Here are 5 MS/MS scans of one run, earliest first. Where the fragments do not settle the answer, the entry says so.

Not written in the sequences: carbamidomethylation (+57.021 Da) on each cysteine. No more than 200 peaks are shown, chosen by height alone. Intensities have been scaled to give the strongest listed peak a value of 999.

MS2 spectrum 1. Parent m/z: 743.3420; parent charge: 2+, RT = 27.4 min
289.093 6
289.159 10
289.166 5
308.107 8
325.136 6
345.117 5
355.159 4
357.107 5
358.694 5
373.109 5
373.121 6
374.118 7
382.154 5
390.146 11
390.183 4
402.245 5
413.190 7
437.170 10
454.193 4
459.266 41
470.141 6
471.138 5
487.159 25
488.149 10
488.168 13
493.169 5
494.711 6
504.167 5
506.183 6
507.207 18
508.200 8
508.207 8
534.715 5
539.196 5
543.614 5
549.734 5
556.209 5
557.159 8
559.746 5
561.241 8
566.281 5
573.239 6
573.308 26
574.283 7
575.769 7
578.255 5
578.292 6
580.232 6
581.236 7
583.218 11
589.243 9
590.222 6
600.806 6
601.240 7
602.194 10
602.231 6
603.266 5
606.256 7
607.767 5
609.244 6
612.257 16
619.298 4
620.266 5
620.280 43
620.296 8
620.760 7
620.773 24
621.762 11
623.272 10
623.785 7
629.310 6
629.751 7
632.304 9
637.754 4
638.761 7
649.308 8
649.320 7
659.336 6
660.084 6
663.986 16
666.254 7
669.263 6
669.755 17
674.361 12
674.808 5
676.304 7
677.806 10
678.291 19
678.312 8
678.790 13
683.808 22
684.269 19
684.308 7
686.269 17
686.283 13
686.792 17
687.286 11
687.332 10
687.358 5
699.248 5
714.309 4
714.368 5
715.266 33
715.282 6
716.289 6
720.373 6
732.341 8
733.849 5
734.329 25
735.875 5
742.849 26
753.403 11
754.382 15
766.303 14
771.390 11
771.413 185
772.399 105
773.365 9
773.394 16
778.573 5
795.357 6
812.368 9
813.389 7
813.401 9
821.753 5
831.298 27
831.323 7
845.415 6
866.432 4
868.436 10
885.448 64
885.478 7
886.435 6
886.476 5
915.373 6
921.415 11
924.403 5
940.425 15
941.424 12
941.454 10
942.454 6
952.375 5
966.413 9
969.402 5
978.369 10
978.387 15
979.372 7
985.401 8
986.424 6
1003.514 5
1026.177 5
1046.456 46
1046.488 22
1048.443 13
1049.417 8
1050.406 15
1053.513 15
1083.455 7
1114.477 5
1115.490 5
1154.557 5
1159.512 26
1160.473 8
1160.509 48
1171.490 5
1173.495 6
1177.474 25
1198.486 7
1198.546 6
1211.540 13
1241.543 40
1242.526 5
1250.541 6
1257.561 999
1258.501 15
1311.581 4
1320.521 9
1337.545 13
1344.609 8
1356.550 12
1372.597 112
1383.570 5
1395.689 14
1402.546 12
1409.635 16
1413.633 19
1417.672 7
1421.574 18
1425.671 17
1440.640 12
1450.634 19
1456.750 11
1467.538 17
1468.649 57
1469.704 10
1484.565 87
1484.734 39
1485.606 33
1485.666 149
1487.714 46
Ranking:
1) IDPN(deam)CNPTNGINR | uncertain, 60%
2) IDPNCN(deam)PTNGINR | uncertain, 40%
Measured neutral mass: 1484.669 Da
Fragment ions, assuming the first:
289.16	y2
402.25	y3
459.27	y4
487.16	int PN(deam)CN
573.31	y5
583.22	b5-H2O
620.28	y11-H2O^2
620.77	y11-NH3^2
674.36	y6
677.81	y12-H2O^2
678.29	y12-NH3^2
678.31	y12-H2O^2 iso1
678.79	y12-NH3^2 iso1
686.79	y12^2
715.27	b6
734.33	p-H2O^2
753.40	y7-H2O
754.38	y7-NH3
771.41	y7
868.44	y8-NH3
885.45	y8
1160.51	y10
1257.56	y11
1311.58	b12
1372.60	y12
1485.67	p

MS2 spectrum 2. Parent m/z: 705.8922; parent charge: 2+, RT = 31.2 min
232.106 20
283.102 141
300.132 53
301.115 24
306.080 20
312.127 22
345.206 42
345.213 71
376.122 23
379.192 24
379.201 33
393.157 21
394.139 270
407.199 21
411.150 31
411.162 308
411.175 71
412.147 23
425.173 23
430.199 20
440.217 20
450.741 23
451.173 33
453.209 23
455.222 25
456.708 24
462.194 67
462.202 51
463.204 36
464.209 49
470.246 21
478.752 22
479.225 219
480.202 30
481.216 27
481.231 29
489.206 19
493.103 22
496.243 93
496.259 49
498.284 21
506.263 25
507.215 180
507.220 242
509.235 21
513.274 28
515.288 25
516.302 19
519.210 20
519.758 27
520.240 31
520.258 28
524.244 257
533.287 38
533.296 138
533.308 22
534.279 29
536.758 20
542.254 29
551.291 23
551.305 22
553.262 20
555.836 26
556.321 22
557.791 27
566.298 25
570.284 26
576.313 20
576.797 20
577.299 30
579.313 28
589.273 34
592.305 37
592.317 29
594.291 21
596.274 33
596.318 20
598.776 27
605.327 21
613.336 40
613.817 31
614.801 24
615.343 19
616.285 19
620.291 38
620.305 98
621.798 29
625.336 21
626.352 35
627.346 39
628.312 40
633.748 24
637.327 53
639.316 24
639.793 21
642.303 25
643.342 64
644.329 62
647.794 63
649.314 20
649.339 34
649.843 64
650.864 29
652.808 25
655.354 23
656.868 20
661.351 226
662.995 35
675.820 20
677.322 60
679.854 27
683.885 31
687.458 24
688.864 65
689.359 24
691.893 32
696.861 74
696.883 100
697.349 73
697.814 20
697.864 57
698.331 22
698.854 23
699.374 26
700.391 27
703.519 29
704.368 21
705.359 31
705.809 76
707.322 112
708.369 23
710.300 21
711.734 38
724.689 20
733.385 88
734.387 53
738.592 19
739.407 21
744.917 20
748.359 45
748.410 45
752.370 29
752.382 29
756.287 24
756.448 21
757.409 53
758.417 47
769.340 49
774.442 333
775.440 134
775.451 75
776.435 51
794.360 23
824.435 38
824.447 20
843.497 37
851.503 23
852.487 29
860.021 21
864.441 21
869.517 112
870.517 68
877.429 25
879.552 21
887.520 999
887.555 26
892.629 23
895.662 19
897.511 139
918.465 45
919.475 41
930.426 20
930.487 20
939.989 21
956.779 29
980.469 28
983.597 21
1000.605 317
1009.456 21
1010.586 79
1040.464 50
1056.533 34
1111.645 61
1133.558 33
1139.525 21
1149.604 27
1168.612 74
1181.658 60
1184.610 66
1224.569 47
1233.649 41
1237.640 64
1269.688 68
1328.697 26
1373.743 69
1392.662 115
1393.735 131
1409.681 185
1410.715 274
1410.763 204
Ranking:
1) ANNQ(-nh3)IILQTSTPK | outside chance, 25%
2) ANN(-nh3)QIILQTSTPK | outside chance, 10%
3) AN(-nh3)NQIILQTSTPK | outside chance, 5%
Measured neutral mass: 1409.770 Da
Fragment ions, assuming the first:
283.10	b3-NH3
300.13	b3
345.21	y3
393.16	b4-H2O
394.14	b4-NH3
411.16	b4
453.21	int NNQ(-nh3)I
507.22	b5-NH3
515.29	y5-H2O
524.24	b5
533.30	y5
556.32	y10^2
613.34	y11^2
620.31	b6-NH3
637.33	b6
643.34	y6-H2O
644.33	y6-NH3
661.35	y6
696.88	p-H2O^2
733.39	b7-NH3
734.39	b7-NH3 iso1
757.41	y7-NH3
758.42	y7-NH3 iso1
774.44	y7
775.44	y7 iso1
775.45	y7 iso1
869.52	y8-H2O
870.52	y8-H2O iso1
887.52	y8
983.60	y9-NH3
1000.61	y9
1111.65	y10
1149.60	b11-H2O
1410.76	p

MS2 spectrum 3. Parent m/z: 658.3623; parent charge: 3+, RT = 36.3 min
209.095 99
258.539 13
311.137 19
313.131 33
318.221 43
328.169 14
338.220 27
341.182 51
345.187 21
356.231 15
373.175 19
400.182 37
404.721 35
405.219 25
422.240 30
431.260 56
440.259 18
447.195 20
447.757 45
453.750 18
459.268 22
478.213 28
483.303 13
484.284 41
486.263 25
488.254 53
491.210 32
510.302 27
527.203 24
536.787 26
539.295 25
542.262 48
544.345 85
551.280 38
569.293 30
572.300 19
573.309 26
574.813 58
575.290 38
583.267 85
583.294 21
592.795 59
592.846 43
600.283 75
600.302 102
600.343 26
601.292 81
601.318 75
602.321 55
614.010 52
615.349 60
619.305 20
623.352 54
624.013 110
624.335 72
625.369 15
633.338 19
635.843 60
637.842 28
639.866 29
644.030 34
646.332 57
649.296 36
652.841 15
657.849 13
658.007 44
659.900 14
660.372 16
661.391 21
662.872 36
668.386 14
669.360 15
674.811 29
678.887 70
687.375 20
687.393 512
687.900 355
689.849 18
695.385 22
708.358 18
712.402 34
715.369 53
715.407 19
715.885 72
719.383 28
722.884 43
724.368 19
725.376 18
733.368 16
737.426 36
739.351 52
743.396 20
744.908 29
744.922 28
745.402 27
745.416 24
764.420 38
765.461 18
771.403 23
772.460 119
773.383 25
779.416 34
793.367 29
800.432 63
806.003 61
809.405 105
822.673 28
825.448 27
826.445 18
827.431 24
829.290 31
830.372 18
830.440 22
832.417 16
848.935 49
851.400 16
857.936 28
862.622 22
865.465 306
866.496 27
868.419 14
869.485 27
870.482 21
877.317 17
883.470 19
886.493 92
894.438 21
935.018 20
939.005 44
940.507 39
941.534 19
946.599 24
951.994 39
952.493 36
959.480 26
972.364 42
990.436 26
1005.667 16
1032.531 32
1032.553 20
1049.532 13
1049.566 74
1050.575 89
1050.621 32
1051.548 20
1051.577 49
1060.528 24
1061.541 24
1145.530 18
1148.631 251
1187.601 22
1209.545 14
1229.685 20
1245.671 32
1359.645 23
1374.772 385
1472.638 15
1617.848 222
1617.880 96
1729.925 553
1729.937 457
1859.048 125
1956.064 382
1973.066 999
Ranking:
1) NKIEN(deam)PKVYNLDINGLK | probable, 90%
2) N(deam)KIENPKVYNLDINGLK | outside chance, 10%
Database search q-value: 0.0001
Measured neutral mass: 1972.065 Da
Fragment ions, assuming the first:
338.22	b3-H2O
341.18	int N(deam)PK
356.23	b3
400.18	int DING
404.72	b7-NH3^2
405.22	b7-NH3^2 iso1
431.26	y4
453.75	b8-H2O^2
544.35	y5
572.30	a5
574.81	y10^2
583.27	b5-NH3
592.80	b10-NH3^2
600.30	b5
601.32	b10^2
678.89	y12-NH3^2
687.39	y12^2
687.90	y12^2 iso1
715.37	b12^2
744.91	y13^2
745.42	y13^2 iso1
772.46	y7
800.43	y14-H2O^2
825.45	b7
826.45	b7 iso1
848.94	b15-NH3^2
869.49	y8-NH3
870.48	y8-NH3 iso1
886.49	y8
1032.53	y9-NH3
1049.57	y9
1050.58	y9 iso1
1051.58	y9 iso2
1148.63	y10
1617.85	y14
1859.05	y16
1973.07	p

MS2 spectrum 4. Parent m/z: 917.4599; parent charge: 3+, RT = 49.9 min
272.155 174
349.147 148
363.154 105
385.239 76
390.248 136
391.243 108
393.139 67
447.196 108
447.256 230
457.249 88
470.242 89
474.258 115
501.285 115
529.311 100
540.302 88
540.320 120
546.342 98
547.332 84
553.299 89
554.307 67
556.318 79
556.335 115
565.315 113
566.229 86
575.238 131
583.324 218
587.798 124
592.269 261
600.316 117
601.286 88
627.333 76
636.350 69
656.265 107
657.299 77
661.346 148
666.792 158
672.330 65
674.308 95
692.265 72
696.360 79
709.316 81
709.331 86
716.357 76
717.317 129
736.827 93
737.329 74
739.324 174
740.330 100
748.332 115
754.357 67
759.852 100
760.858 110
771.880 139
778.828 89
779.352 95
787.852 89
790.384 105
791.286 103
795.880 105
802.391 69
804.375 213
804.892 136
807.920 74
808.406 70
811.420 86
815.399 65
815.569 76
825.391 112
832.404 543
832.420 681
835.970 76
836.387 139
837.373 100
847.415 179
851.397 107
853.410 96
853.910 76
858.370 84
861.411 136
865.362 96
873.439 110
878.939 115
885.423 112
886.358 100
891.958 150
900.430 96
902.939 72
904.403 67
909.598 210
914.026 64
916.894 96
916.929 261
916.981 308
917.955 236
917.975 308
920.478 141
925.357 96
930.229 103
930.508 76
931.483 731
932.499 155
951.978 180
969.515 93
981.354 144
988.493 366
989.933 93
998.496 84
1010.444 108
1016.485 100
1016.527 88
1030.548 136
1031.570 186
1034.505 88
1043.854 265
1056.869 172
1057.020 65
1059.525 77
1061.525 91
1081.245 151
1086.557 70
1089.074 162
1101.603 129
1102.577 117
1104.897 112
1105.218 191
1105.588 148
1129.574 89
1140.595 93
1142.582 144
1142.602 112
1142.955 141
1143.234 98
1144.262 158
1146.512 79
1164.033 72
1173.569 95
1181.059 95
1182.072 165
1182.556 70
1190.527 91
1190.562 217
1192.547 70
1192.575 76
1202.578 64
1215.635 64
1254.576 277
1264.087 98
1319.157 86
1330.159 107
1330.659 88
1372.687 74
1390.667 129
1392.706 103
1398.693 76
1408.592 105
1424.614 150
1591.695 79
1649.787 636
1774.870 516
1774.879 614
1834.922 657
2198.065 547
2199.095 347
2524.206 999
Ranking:
1) IIYYSDNFLKDYNAVVGNN(deam)VSVNK | favoured, 75%
2) IIYYSDNFLKDYNAVVGN(deam)NVSVNK | outside chance, 5%
Taxon: Chryseobacterium nematophagum
Measured neutral mass: 2749.358 Da
Fragment ions, assuming the first:
349.15	int YNA
393.14	int DYN
447.26	y4
457.25	y9-H2O^2
553.30	b4
554.31	b4 iso1
661.35	y6
759.85	b12-NH3^2
802.39	y15-H2O^2
811.42	y15^2
815.40	y8-NH3
825.39	b13^2
832.42	y8
851.40	b7-H2O
931.48	y9
932.50	y17-H2O^2
988.49	b17^2
998.50	y18^2
1016.49	b8
1030.55	y10
1101.60	y11
1129.57	b9
1181.06	y21^2
1215.64	y12
1319.16	y23^2
1372.69	b11
1649.79	b13
2198.07	y20
2524.21	y22

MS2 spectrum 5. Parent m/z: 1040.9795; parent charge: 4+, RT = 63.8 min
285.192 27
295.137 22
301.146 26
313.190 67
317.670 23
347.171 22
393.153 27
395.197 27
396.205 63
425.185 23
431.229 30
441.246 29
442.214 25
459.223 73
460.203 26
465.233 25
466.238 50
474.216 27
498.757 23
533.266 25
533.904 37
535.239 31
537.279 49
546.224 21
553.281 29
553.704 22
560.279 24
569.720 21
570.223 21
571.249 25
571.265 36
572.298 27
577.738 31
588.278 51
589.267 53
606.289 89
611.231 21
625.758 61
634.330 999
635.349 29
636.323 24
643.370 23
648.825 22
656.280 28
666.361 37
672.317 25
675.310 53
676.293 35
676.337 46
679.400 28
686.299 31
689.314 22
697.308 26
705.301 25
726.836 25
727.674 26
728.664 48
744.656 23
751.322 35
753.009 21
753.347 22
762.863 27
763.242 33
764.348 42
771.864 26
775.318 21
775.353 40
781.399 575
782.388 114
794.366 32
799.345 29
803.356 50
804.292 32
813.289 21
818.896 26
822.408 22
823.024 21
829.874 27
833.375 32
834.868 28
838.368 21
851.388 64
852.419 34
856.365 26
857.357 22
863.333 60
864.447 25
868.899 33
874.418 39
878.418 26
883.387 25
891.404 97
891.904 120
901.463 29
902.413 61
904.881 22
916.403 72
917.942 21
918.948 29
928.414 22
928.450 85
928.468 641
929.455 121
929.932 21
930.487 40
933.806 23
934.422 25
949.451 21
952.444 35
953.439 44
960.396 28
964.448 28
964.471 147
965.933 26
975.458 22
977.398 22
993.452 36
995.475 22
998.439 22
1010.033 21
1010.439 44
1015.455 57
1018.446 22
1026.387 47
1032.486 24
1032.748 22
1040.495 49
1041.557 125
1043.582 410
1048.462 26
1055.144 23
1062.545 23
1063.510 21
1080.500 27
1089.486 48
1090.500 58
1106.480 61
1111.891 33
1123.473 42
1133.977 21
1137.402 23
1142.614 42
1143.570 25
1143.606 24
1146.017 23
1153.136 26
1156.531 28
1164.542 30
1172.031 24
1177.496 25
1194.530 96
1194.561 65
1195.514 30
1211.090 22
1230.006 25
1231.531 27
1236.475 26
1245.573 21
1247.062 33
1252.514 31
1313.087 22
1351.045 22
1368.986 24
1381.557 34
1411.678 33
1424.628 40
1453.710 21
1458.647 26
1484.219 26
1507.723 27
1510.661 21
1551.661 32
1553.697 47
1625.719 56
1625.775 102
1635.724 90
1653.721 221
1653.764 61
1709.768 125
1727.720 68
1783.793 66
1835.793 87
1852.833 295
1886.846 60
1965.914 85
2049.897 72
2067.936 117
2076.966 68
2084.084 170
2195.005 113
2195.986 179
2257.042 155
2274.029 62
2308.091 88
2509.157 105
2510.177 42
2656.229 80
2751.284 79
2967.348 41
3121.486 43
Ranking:
1) SNVGTFSTGLDDPTNFGAALQYTCTNN(deam)GNTLFFPAAGYR | favoured, 65%
2) SNVGTFSTGLDDPTNFGAALQYTCTN(deam)NGNTLFFPAAGYR | outside chance, 10%
3) SNVGTFSTGLDDPTNFGAALQYTCTNNGN(deam)TLFFPAAGYR | outside chance, 10%
Taxon: Chryseobacterium nematophagum
Measured neutral mass: 4159.889 Da
Fragment ions, assuming the first:
301.15	b3
313.19	int ALQ
317.67	y6^2
347.17	int FGAA
395.20	y3
459.22	b5
466.24	y4
537.28	y5
588.28	b6-H2O
589.27	b6-NH3
606.29	b6
634.33	y6
648.83	y12-NH3^2
675.31	b7-H2O
676.29	b7-NH3
762.86	y14-H2O^2
771.86	y14^2
781.40	y7
794.37	b8
833.38	b9-H2O
851.39	b9
902.41	y16^2
928.47	y8
964.47	b10
1089.49	y19-H2O^2
1142.61	y10
1146.02	y20-H2O^2
1177.50	b12-NH3
1194.53	b12
1245.57	y23-H2O^2
1411.68	y13-NH3
1625.78	y15-H2O
1635.72	b16-H2O
1653.72	b16
1835.79	b19-NH3
1852.83	b19
1886.85	y17-H2O
1965.91	b20
2049.90	y18-H2O
2067.94	y18
2076.97	b21-NH3
2195.99	y19
2257.04	b22
2751.28	y25-H2O
2967.35	y27

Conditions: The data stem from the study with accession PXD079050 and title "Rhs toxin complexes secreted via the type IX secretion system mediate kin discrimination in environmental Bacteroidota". The sample under study is from Chryseobacterium nematophagum. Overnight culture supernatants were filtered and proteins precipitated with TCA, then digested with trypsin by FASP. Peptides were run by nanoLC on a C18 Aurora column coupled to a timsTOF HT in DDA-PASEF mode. Conditions of this sample: material: culture supernatant (secreted proteins); genotype: wild type; time: overnight culture; extract: TCA precipitation. Enzyme: trypsin. Instrument used: timsTOF HT.